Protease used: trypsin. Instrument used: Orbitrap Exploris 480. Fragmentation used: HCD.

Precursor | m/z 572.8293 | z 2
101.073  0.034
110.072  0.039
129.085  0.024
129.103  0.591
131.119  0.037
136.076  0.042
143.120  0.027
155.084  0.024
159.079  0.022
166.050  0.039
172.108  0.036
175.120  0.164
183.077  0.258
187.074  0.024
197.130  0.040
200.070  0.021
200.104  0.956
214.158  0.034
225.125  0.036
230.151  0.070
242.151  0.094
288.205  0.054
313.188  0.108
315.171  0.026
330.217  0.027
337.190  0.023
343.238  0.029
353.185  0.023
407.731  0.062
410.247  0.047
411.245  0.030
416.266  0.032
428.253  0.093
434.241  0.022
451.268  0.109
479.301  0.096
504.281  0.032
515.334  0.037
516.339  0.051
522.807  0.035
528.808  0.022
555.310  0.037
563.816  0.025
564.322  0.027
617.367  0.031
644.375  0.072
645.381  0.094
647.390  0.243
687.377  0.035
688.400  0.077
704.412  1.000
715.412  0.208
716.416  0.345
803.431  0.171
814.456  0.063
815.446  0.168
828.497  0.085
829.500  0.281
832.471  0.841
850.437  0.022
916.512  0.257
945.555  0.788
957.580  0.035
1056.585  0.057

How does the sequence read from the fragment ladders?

The neutral mass calculated from the precursor m/z 572.8293 and charge 2+ is 1143.644 Da.

The y-ion series, read from the C-terminus, with a start of 19.018 (water plus a proton):
y1 175.120: +156.102 = R
y2 288.205: +113.085 = L/I
y3 451.268: +163.063 = Y
y5 647.390: +196.122 = a gap (could be P + V, in either order)
y6 704.412: +57.022 = G
y7 832.471: +128.059 = Q
y8 945.555: +113.084 = L/I
What is left from the last y ion to MH+: 199.10 = a gap (could be A + Q, in either order)

b series, read from the N-terminus, starting from a proton (1.007):
b2 200.104: +199.097 = a gap (could be A + Q, in either order)
b3 313.188: +113.084 = L/I

That gives <gap 199.097>LQG<gap 196.122>YLR; these steps do not settle the rest. Mass does not tell L from I, so L stands for either.

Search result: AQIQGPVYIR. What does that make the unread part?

199.097 = AQ (calculated 199.096)
196.122 = PV (calculated 196.121)
Its calculated mass is 1143.640 Da, and the precursor gives 1143.644.

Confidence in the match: 0.99
Ions assigned:
704.41: y6
200.10: b2
832.47: y7
945.56: y8
183.08: b2-NH3
647.39: y5
815.45: y7-NH3
175.12: y1
451.27: y3
313.19: b3
242.15: int(QI)
1056.59: y9-NH3
288.21: y2
136.08: imm(Y)
197.13: int(PV)
172.11: a2
101.07: imm(Q)
564.32: precursor-NH3++
434.24: y3-NH3